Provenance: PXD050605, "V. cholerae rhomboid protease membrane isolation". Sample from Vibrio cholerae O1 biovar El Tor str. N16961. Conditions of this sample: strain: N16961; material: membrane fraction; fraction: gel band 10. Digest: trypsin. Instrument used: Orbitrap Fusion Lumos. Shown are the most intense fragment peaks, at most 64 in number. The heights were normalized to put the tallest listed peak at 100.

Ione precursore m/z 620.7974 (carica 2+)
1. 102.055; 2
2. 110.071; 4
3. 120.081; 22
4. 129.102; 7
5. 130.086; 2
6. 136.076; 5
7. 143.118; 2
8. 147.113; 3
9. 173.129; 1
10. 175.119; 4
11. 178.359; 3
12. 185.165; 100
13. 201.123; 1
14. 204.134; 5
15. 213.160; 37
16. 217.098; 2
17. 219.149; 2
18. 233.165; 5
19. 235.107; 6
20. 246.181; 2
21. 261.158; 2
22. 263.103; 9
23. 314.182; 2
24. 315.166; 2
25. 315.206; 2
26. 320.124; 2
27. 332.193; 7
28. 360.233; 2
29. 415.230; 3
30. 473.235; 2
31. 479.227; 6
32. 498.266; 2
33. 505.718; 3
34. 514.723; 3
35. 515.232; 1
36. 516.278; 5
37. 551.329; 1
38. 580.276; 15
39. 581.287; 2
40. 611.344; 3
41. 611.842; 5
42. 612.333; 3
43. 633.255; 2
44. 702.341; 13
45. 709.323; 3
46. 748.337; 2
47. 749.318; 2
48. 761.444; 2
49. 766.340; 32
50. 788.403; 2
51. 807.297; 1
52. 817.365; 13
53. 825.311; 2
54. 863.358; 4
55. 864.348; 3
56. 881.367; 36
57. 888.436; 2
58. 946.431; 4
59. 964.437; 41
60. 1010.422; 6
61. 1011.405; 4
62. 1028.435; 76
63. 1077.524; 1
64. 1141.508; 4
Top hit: VIFDGETM(+15.99)QGK
Probability: 0.99
Elemental formula: C53H85N13O19S; Intensity explained: 88%; Backbone bonds with an ion: 9 of 10; From protein: histidine kinase (VC_1084, Q9KT21); Taxon: Vibrio cholerae
Peak assignments: y(1) = 147.113 | y(2) = 204.134 | y(3) = 332.193 | y(4) = 479.227 | y(5) = 580.276 | y(6) = 709.323 | y(7) = 766.340 | y(8) = 881.367 | y(9) = 1028.435 | y(9)^2+ = 514.723 | b(2) = 213.160 | y(1)-H2O = 129.102 | y(1)-NH3 = 130.086 | y(3)-H2O = 314.182 | y(3)-NH3 = 315.166 | y(4)-CH4SO = 415.230 | y(5)-CH4SO = 516.278 | y(7)-CH4SO = 702.341 | y(7)-H2O = 748.337 | y(7)-NH3 = 749.318 | y(8)-CH4SO = 817.365 | y(8)-H2O = 863.358 | y(8)-NH3 = 864.348 | y(9)-CH4SO = 964.437 | y(9)-H2O = 1010.422 | y(9)-NH3 = 1011.405 | y(9)-H2O^2+ = 505.718 | y(10)-CH4SO = 1077.524 | a(2) = 185.165 | internal-IF-CO = 233.165 | internal-FD-CO = 235.107 | internal-IF = 261.158 | internal-FD = 263.103 | internal-FDG = 320.124 | imm E = 102.055 | imm F = 120.081